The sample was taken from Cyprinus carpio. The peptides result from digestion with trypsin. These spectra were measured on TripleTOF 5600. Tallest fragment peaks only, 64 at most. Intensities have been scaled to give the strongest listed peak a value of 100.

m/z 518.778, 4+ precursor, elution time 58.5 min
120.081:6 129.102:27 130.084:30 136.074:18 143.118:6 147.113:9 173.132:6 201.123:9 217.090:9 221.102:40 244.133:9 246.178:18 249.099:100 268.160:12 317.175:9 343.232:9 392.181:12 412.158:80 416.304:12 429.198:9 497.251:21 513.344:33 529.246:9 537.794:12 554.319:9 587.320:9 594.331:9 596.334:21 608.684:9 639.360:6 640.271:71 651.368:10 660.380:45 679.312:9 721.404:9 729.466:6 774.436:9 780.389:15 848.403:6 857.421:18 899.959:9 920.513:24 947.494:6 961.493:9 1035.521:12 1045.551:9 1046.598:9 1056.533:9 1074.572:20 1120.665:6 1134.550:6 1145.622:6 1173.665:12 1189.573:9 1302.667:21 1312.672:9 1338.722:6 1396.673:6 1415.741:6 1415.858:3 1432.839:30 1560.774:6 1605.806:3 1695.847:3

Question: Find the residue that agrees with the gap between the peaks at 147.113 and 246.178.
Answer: A gap of 99.065 fits valine (V), residue mass 99.068.

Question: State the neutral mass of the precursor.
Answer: Result 2071.083 Da; calc: (m/z − 1.00728) × 4.

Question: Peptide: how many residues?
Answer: Its length is 17 residues.

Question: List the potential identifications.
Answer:
1. (pyro)-QHYIDLKDRPFYPGLVK (near certain, 99%)

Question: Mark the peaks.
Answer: b2 = 249.099, b3 = 412.158, b5 = 640.271, y11^2 = 660.380, a2 = 221.102, y5 = 513.344, y1-17 = 130.084, y12 = 1432.839, y1-18 = 129.102, y8 = 920.513, y10^2 = 596.334, immonium Y = 136.074, y2 = 246.178, b14^2 = 857.421, b12^2 = 780.389, internal YID = 392.181, y10-18 = 1173.665, y11-18^2 = 651.368, y14^3 = 554.319, y10-18^2 = 587.320, y15^3 = 608.684, y1 = 147.113, y13^2 = 774.436, b14-18^2 = 848.403, immonium F = 120.081, b9-18 = 1134.550, b11 = 1396.673, b14-18 = 1695.847